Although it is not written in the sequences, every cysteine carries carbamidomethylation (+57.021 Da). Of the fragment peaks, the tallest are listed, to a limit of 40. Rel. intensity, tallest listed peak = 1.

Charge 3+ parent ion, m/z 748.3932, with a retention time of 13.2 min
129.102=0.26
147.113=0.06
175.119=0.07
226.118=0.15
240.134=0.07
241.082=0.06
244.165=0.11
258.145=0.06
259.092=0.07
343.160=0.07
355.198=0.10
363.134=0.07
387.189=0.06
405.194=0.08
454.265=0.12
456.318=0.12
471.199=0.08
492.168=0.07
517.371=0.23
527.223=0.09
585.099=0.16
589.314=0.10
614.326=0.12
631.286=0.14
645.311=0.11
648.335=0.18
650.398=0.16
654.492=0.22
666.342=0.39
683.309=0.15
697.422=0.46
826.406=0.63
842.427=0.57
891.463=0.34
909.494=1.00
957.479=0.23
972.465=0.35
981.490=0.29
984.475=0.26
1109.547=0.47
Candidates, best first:
* GVGELKPGENQPQPDPEKVPK [0.90]
Modifications: none
Chemical formula: C98H159N27O33
Monoisotopic mass: 2242.1594 Da
Error: -0.7 ppm
Intensity explained: 40%
Backbone bonds with an ion: 7 of 20
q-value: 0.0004
Organism: Chlamydomonas reinhardtii
Neutral mass: 2242.158 Da
Marked peaks:
129.102=0.26 [a2+]
147.113=0.06 [y1+]
175.119=0.07 [?]
226.118=0.15 [?]
240.134=0.07 [?]
241.082=0.06 [?]
244.165=0.11 [y2+]
258.145=0.06 [?]
259.092=0.07 [?]
343.160=0.07 [b4+]
355.198=0.10 [internal-PEK]
363.134=0.07 [?]
387.189=0.06 [?]
405.194=0.08 [?]
454.265=0.12 [internal-PEKV]
456.318=0.12 [?]
471.199=0.08 [?]
492.168=0.07 [?]
517.371=0.23 [?]
527.223=0.09 [?]
585.099=0.16 [?]
589.314=0.10 [?]
614.326=0.12 [?]
631.286=0.14 [?]
645.311=0.11 [?]
648.335=0.18 [?]
650.398=0.16 [?]
654.492=0.22 [?]
666.342=0.39 [internal-PDPEKV]
683.309=0.15 [?]
697.422=0.46 [y6+]
826.406=0.63 [?]
842.427=0.57 [?]
891.463=0.34 [?]
909.494=1.00 [y8+]
957.479=0.23 [?]
972.465=0.35 [?]
981.490=0.29 [b10+]
984.475=0.26 [?]
1109.547=0.47 [b11+]

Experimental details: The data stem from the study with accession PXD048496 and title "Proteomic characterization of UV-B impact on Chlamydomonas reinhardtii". The sample comes from Chlamydomonas reinhardtii. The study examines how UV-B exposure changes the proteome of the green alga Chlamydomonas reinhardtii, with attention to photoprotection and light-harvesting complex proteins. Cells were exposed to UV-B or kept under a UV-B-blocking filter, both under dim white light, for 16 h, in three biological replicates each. Sample details: material: cells, membrane-enriched pellet; treatment: control (UV-B blocked); time: 16 h; medium: High Salt Medium. Enzyme used for proteolysis: trypsin. Data were collected on Q Exactive HF.